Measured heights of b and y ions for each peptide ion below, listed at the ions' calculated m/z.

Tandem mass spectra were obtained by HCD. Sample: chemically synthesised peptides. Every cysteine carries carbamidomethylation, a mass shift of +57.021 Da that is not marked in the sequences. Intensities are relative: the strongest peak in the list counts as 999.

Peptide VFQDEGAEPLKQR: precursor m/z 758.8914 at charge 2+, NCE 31
[175.119, 230] = y1
[247.144, 290] = b2
[303.178, 210] = y2
[375.203, 150] = b3
[431.272, 150] = y3
[449.759, 80] = y8^2
[490.230, 150] = b4
[514.280, 170] = y9^2
[544.357, 30] = y4
[571.794, 130] = y10^2
[619.272, 70] = b5
[635.823, 619] = y11^2
[641.409, 999] = y5
[676.294, 20] = b6
[709.357, 629] = y12^2
[770.452, 290] = y6
[841.489, 200] = y7
[876.373, 50] = b8
[898.510, 739] = y8
[1027.553, 400] = y9
[1142.580, 659] = y10
[1270.639, 300] = y11
[1417.707, 20] = y12

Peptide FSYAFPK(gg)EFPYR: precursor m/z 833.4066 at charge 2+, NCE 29
[175.119, 30] = y1
[235.108, 90] = b2
[398.171, 90] = b3
[435.235, 90] = y3
[469.208, 100] = b4
[525.772, 380] = y7^2
[582.303, 90] = y4
[599.306, 130] = y8^2
[711.346, 60] = y5
[953.484, 80] = y6
[1050.537, 999] = y7
[1197.605, 340] = y8
[1268.642, 150] = y9
[1431.706, 40] = y10

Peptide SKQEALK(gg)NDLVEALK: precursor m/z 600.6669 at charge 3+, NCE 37
[147.113, 709] = y1
[216.134, 669] = b2
[260.197, 509] = y2
[272.640, 10] = b5^2
[329.182, 20] = b6^2
[331.234, 709] = y3
[344.193, 350] = b3
[450.251, 60] = b7^2
[460.277, 819] = y4
[473.235, 260] = b4
[507.272, 30] = b8^2
[544.273, 430] = b5
[559.345, 999] = y5
[564.786, 20] = b9^2
[572.322, 150] = y9^2
[621.328, 50] = b10^2
[628.864, 60] = y10^2
[657.357, 559] = b6
[664.383, 30] = y11^2
[672.429, 639] = y6
[787.456, 569] = y7
[899.495, 110] = b7
[901.499, 889] = y8
[1128.564, 20] = b9
[1143.637, 120] = y9
[1256.721, 30] = y10
[1327.758, 40] = y11

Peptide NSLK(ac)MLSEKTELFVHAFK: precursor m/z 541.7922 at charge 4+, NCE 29
[147.113, 170] = y1
[183.113, 50] = y3^2
[201.120, 130] = y5^3
[202.082, 240] = b2
[251.642, 140] = y4^2
[294.181, 150] = y2
[315.166, 80] = b3
[365.218, 230] = y3
[374.711, 70] = y6^2
[407.233, 40] = y10^3
[479.258, 160] = y12^3
[485.272, 70] = b4
[502.277, 330] = y4
[516.952, 190] = y13^3
[537.287, 320] = b9^2
[546.298, 70] = y9^2
[560.632, 330] = y14^3
[601.346, 220] = y5
[610.345, 200] = y10^2
[617.334, 999] = y15^3
[655.029, 340] = y16^3
[718.383, 470] = y12^2
[748.414, 190] = y6
[774.925, 609] = y13^2
[840.445, 589] = y14^2
[861.498, 180] = y7
[925.498, 190] = y15^2
[990.541, 60] = y8
[1091.588, 130] = y9

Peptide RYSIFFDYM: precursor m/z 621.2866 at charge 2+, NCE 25
[150.058, 240] = y1
[313.122, 240] = y2
[407.204, 10] = b3
[407.716, 20] = b6^2
[428.149, 30] = y3
[465.229, 50] = b7^2
[520.288, 140] = b4
[546.761, 20] = b8^2
[575.217, 20] = y4
[667.356, 290] = b5
[722.285, 10] = y5
[814.425, 190] = b6
[929.452, 999] = b7
[1092.515, 390] = b8

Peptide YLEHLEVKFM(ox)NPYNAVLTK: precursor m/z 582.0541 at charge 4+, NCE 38
[147.113, 569] = y1
[248.160, 999] = y2
[277.155, 230] = b2
[361.245, 829] = y3
[406.197, 40] = b3
[453.258, 110] = y8^2
[460.313, 370] = y4
[474.236, 40] = b11^3
[531.350, 390] = y5
[543.256, 250] = b4
[557.292, 50] = y14^3
[580.311, 80] = b9^2
[640.673, 30] = y16^3
[645.393, 999] = y6
[653.829, 180] = b10^2
[656.340, 450] = b5
[710.850, 430] = b11^2
[721.379, 180] = y12^2
[785.383, 370] = b6
[808.456, 170] = y7
[884.451, 470] = b7
[891.977, 50] = y15^2
[905.509, 250] = y8
[933.448, 40] = b15^2
[1012.546, 60] = b8
[1019.552, 50] = y9

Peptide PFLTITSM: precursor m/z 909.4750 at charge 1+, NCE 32
[150.058, 21] = y1
[237.090, 64] = y2
[245.128, 999] = b2
[338.138, 85] = y3
[358.213, 680] = b3
[459.260, 627] = b4
[572.344, 106] = b5
[673.392, 32] = b6

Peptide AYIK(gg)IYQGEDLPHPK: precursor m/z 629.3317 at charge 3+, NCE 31
[147.113, 150] = y1
[235.108, 819] = b2
[244.166, 529] = y2
[296.184, 30] = y5^2
[348.192, 100] = b3
[381.224, 110] = y3
[446.730, 60] = y8^2
[478.277, 649] = y4
[510.759, 60] = y9^2
[590.330, 120] = b4
[591.361, 280] = y5
[648.317, 40] = b10^2
[648.833, 80] = y11^2
[703.414, 190] = b5
[706.388, 400] = y6
[769.902, 639] = y12^2
[826.444, 420] = y13^2
[835.431, 130] = y7
[866.477, 80] = b6
[892.452, 999] = y8
[1020.511, 220] = y9
[1183.574, 430] = y10
[1295.627, 50] = b10
[1296.658, 220] = y11
[1408.711, 30] = b11

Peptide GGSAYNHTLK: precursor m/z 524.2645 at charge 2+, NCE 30
[147.113, 250] = y1
[202.082, 410] = b3
[260.197, 130] = y2
[273.119, 140] = b4
[361.245, 150] = y3
[388.208, 200] = y6^2
[423.727, 400] = y7^2
[467.243, 689] = y8^2
[495.754, 270] = y9^2
[498.303, 170] = y4
[612.346, 519] = y5
[775.410, 999] = y6
[788.332, 110] = b8
[846.447, 260] = y7
[901.416, 110] = b9
[933.479, 100] = y8

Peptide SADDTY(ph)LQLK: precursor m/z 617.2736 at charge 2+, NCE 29
[147.113, 130] = y1
[159.076, 599] = b2
[260.197, 130] = y2
[274.103, 220] = b3
[388.255, 100] = y3
[389.130, 80] = b4
[423.212, 110] = y6^2
[480.726, 50] = y7^2
[490.178, 40] = b5
[501.340, 210] = y4
[538.239, 60] = y8^2
[573.758, 50] = y9^2
[733.208, 20] = b6
[744.369, 380] = y5
[845.417, 470] = y6
[960.444, 509] = y7
[974.350, 20] = b8
[1075.471, 999] = y8
[1146.508, 30] = y9

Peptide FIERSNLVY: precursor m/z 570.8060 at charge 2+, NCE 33
[182.081, 430] = y1
[261.160, 50] = b2
[281.150, 100] = y2
[374.193, 120] = b6^2
[390.202, 10] = b3
[430.735, 50] = b7^2
[546.303, 40] = b4
[633.336, 10] = b5
[747.378, 589] = b6
[751.410, 20] = y6
[860.462, 999] = b7
[880.452, 120] = y7
[959.531, 260] = b8
[993.536, 10] = y8

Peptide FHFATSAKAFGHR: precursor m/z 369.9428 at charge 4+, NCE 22
[156.593, 30] = y2^2
[175.119, 60] = y1
[185.103, 10] = y3^2
[258.638, 20] = y4^2
[262.817, 20] = y7^3
[285.135, 270] = b2
[291.828, 60] = y8^3
[294.156, 30] = y5^2
[302.648, 20] = b5^2
[312.178, 30] = y2
[325.510, 40] = y9^3
[349.189, 20] = y10^3
[358.204, 150] = y6^2
[369.199, 160] = y3
[370.191, 999] = b10^3
[393.722, 140] = y7^2
[398.212, 90] = y11^3
[432.203, 120] = b3
[437.238, 420] = y8^2
[443.899, 180] = y12^3
[481.248, 10] = b9^2
[487.762, 340] = y9^2
[503.240, 100] = b4
[516.268, 100] = y4
[523.281, 150] = y10^2
[587.305, 140] = y5
[604.288, 20] = b5
[715.400, 20] = y6